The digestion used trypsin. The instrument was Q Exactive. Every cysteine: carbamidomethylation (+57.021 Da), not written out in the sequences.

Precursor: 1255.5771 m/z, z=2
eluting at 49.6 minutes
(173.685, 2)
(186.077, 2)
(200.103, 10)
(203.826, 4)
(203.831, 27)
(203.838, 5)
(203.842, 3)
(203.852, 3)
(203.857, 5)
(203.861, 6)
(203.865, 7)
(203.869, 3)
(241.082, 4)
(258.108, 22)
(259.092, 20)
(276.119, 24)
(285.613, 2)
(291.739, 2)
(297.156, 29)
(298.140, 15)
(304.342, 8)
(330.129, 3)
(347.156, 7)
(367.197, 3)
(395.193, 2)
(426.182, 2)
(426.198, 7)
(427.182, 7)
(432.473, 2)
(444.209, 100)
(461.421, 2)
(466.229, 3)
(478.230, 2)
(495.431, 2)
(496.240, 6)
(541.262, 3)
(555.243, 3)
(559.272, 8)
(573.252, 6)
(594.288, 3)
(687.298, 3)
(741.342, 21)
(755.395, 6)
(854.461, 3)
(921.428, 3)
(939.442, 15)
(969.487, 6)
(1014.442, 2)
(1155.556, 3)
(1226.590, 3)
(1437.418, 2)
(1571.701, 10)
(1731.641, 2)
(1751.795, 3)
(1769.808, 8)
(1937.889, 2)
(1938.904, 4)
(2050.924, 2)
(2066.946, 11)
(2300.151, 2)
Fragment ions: 276.12: y_2+ +QE; 347.16: y_3+ +A; 444.21: y_4+ +P; 573.25: y_5+ +E; 741.34: y_7+ +PA; 939.44: y_9+ +PT; 559.27: b_5+; 755.40: b_7+ +PV; 854.46: b_8+ +V; 969.49: b_9+ +N[+0.9840]; 1155.56: b_11+ +GE; 1226.59: b_12+ +A; 1571.70: b_15+ +SEE; 1769.81: b_17+ +PT; 1937.89: b_19+ +PA; 2066.95: b_20+ +E; 258.11: y_2-H2O+; 259.09: y_2-NH3+; 330.13: y_3-NH3+; 426.20: y_4-H2O+; 427.18: y_4-NH3+; 555.24: y_5-H2O+; 921.43: y_9-H2O+; 541.26: b_5-H2O+; 1751.80: b_17-H2O+; 200.10: int(AQ); 297.16: int(PAQ); 298.14: int(PAE); 367.20: int(PTPA); 395.19: int(PAEP); 466.23: int(PAEPA); 496.24: int(PTPAE); 594.29: int(PAEPAQ); 1938.90: b_19+ 13C
Peptide: KEAETPVVN[+0.9840]GEASEEPTPAEPAQE
Match probability: 0.99
Not ruled out: n/a
Elemental formula: C105H164N26O45; Theoretical neutral mass: 2509.1344 Da; Precursor error: +2.1 ppm; Explained intensity: 78%; Bond coverage: 12 of 23; Stretches of unproven order: K1-T5, P6-V7, G10-E11, S13-E15, P16-T17, P18-A19, Q23-E24